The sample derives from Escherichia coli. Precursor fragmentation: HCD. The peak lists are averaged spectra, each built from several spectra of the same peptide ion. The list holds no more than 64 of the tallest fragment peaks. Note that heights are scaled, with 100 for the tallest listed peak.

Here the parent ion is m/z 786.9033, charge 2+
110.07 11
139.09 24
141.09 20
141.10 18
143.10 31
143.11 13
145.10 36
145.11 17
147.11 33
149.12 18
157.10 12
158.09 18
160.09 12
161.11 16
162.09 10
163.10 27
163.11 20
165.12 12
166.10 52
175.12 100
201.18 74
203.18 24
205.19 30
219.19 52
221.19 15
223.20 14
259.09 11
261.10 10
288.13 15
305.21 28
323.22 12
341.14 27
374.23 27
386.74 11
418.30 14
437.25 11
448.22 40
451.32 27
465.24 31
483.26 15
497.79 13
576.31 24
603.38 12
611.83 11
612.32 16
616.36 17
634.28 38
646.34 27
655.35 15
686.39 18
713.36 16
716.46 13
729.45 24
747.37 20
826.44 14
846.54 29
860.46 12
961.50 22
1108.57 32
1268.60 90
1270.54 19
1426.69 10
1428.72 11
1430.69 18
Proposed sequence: [iTRAQ8plex]-C[Carbamidomethyl]FTLIGESGER [firm, 99%]
PTMs: an iTRAQ 8-plex tag on the N-terminus and carbamidomethylation on C1
Calculated mass: 1571.7920 Da
Intensity explained: 26%
Protein match: Guanosine-inosine kinase (gsk, P0AEW6)
Residues: 152-162
Annotation:
158.09	y1-NH3
175.12	y1
305.21	cleaved tag
437.25	a1
448.22	y4
465.24	b1
612.32	b2
634.28	y6
713.36	b3
747.37	y7
826.44	b4
860.46	y8
961.50	y9
1108.57	y10